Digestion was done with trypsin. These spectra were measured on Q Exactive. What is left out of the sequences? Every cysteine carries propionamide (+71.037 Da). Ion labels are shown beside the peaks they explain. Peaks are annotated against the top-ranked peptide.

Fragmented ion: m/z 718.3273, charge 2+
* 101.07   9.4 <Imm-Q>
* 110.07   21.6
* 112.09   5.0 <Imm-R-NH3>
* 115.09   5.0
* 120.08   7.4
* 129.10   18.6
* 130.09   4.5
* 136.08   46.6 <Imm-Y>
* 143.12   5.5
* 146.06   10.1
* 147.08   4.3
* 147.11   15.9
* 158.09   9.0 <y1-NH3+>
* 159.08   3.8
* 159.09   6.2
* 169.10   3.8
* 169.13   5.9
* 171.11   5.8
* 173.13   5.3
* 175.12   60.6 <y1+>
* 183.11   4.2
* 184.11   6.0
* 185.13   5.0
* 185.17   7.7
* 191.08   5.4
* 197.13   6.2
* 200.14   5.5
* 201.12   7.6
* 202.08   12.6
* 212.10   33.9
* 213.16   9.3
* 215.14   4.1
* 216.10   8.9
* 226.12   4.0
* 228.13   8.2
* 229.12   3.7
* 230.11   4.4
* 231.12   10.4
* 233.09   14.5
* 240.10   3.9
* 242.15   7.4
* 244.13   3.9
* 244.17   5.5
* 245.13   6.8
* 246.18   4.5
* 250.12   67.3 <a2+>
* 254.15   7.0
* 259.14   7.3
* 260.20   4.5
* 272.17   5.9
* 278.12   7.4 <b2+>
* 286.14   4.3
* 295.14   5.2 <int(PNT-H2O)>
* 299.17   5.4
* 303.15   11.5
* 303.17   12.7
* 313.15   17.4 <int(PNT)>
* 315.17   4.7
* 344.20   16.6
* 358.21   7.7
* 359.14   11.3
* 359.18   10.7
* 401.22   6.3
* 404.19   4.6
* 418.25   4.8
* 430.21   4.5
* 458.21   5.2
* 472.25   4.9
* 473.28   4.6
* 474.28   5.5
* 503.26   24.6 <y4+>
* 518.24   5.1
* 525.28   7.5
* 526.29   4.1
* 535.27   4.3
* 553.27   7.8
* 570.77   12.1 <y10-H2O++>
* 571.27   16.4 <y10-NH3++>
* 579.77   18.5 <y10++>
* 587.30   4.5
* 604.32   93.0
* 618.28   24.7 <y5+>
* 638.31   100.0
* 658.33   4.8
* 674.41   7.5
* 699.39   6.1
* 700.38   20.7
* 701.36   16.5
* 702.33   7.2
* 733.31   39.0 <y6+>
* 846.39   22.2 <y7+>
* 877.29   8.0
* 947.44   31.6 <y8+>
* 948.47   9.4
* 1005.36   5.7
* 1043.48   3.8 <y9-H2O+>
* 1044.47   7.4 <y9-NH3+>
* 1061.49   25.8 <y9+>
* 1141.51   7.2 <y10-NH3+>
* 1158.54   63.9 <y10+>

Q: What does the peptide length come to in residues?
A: It contains 12 residues.

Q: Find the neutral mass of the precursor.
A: 1434.640 Da; that is (m/z − 1.00728) times 2.

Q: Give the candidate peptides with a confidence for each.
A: NYPNTLDDAEQR [99%]

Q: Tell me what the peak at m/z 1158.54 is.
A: The signal at m/z 1158.54 corresponds to y10+, namely the last 10 residues (PNTLDDAEQR), charge 1+.

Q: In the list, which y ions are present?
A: y1, y4, y5, y6, y7, y8, y9 and y10.

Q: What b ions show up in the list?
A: b2.